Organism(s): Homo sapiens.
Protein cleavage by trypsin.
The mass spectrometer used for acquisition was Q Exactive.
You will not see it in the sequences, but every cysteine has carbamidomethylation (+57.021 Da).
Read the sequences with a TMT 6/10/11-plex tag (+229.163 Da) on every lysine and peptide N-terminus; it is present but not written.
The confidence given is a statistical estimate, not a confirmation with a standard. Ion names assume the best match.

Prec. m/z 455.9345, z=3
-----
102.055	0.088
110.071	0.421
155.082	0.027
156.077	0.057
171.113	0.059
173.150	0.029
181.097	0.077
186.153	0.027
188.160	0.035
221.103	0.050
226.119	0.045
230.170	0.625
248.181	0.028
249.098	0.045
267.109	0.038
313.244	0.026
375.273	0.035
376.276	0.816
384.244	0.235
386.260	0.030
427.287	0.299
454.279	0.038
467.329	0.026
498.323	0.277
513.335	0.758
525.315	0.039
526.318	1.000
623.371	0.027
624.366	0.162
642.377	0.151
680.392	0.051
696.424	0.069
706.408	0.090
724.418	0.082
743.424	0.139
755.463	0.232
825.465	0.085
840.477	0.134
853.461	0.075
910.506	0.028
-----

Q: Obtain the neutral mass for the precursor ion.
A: 1364.782 Da, found by subtracting 1.00728 from the m/z and multiplying the difference by 3.

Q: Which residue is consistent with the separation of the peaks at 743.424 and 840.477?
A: The separation is 97.053, consistent with proline (P) at residue mass 97.053.

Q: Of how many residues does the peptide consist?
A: It contains 9 residues.

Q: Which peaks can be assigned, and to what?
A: E immonium = 102.055, H immonium = 110.071, tag ion = 230.170, internal-EH-H2O = 249.098, internal-EH = 267.109, y1 = 376.276, b2 = 384.244, a3 = 427.287, a4 = 498.323, y2 = 513.335, b4 = 526.318, b5 = 623.371, y3-H2O = 624.366, y3 = 642.377, a6 = 696.424, b6-H2O = 706.408, b6 = 724.418, y4 = 743.424, a7 = 825.465, y5 = 840.477, b7 = 853.461

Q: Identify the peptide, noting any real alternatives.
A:
1) PGAAPTEHK (prob. 0.99)

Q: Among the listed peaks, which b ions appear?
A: b2, b4, b5, b6 and b7.

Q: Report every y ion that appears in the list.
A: y1, y2, y3, y4 and y5.

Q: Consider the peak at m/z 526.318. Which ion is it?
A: Identity of m/z 526.318: b4 - the first 4 residues (PGAA), charge 1+.

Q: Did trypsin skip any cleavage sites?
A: Count: 0.